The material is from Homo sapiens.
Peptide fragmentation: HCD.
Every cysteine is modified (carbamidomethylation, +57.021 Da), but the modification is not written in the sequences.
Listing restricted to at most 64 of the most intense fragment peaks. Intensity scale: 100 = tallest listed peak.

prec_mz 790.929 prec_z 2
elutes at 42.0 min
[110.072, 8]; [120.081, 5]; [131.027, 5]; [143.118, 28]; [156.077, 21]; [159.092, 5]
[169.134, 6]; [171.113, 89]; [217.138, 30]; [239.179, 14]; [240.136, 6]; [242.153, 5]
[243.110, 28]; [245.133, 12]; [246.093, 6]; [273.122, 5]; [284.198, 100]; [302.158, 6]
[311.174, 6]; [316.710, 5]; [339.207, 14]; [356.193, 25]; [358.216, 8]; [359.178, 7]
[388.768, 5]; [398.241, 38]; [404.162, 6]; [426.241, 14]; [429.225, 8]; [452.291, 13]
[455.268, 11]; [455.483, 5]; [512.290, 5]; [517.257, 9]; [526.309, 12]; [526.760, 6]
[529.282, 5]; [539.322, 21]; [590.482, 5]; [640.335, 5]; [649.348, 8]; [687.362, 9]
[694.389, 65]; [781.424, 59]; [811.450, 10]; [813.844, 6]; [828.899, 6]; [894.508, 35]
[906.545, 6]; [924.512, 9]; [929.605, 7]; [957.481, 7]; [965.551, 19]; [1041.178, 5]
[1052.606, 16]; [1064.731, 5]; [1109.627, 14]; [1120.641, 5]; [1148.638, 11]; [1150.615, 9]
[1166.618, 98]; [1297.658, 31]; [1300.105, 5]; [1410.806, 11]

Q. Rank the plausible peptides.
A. {"AVLMGGSALSPAAVISH": 0.99}

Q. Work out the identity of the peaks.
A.
mz,ion
156.077,y1
243.110,y2
356.193,y3
455.268,y4
694.389,y7
781.424,y8
894.508,y9
965.551,y10
1166.618,y13
1297.658,y14
171.113,b2
284.198,b3
529.282,b6
640.335,y14-H2O^2
143.118,a2
217.138,int. LM-CO
240.136,int. PAA
245.133,int. LM
246.093,int. MGG
273.122,int. GGSA
339.207,int. PAAV
359.178,int. LMGG
452.291,int. PAAVI
539.322,int. PAAVIS
110.072,Imm-H